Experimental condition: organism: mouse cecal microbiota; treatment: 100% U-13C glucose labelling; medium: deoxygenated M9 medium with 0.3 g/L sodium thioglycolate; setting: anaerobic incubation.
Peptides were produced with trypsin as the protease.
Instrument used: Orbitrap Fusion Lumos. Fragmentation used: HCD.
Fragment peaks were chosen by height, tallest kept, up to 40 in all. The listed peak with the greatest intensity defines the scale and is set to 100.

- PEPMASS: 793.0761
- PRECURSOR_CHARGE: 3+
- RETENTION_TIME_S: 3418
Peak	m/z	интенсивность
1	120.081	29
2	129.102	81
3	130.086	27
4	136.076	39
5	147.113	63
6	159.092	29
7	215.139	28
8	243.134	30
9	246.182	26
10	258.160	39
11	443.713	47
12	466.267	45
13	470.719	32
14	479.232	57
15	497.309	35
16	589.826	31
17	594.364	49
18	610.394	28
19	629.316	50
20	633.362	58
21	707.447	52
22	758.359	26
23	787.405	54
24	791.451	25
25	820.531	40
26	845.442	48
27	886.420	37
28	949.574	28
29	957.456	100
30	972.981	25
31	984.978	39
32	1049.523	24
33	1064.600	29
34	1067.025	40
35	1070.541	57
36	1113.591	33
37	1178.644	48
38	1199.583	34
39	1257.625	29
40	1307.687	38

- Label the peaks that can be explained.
  129.10  y1-H2O
130.09  y1-NH3
136.08  imm. Y
147.11  y1
159.09  imm. W
215.14  LE-CO internal
243.13  LE internal
246.18  y2
443.71  b7(2+)
466.27  y4
470.72  b8-NH3(2+)
479.23  b8(2+)
589.83  y10(2+)
594.36  y5
707.45  y6
758.36  b6
787.41  precursor-NH3(3+)
820.53  y7
886.42  b7
949.57  y8
957.46  b8
1064.60  y9
1070.54  b9
1178.64  y10
1199.58  b10
1307.69  y11

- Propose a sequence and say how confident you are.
  SWDRVNQALENDEIIKGYVK
Match probability: 0.99

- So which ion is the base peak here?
  m/z 957.456 is labelled b8, which refers to the first 8 residues (SWDRVNQA), charge 1+.

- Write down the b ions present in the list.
  b6, b7, b8, b9 and b10.